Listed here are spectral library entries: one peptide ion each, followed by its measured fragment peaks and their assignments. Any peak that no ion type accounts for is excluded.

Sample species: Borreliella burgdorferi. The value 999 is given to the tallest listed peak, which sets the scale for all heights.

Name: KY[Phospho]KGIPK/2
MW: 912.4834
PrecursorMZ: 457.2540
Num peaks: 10
84.0808 262 Imm-K-NH3
86.0964 999 Imm-L/I
129.1022 404 y1-H2O
130.0861 114 y1-NH3
136.0756 97 Imm-Y
147.1127 173 y1
226.1552 46 y2-H2O
244.1657 353 y2
414.2715 75 y4
557.2490 30 b4
Estimated probability: 99%